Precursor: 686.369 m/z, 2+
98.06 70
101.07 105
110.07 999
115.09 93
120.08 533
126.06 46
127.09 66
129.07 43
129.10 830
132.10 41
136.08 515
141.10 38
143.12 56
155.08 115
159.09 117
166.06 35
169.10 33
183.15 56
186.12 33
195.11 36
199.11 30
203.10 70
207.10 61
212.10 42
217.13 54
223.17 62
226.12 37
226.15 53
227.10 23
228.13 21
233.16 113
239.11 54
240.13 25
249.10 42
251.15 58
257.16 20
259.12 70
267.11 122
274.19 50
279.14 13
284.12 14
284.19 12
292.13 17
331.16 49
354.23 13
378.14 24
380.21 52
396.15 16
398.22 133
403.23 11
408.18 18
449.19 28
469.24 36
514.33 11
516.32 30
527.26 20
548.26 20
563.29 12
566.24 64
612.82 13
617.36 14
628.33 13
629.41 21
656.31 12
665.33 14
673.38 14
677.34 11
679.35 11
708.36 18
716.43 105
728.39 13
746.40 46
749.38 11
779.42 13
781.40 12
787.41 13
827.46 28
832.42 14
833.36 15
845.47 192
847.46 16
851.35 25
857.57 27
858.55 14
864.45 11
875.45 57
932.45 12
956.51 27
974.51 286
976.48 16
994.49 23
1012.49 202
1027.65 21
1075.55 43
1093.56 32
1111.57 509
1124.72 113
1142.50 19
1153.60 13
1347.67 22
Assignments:
y2: 274.19
y3: 403.23
y4: 516.32
y5: 629.41
y6: 716.43
y7: 845.47
y8: 974.51
y9: 1111.57
y10++: 612.82
b3: 398.22
b4: 527.26
b5: 656.31
y2-NH3: 257.16
y7-H2O: 827.46
y8-H2O: 956.51
y9-H2O: 1093.56
b3-H2O: 380.21
a2: 233.16
int. HE-CO: 239.11
int. HE-H2O: 249.10
int. LH: 251.15
int. HE: 267.11
int. HEE-H2O: 378.14
int. HEE: 396.15
H immonium: 110.07
F immonium: 120.08
Best hit: FLHEESILERV (prob. 99%)
Mods: none
Bonds covered: 9 of 10
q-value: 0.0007
Source protein: DNA mismatch repair protein Mlh1 (MLH1, P40692)
Taxon: Homo sapiens
Neutral mass: 1370.723 Da

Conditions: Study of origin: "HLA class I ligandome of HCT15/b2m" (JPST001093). Source species: Homo sapiens. Peptides analyzed as is, no protease digest. Which instrument? Q Exactive.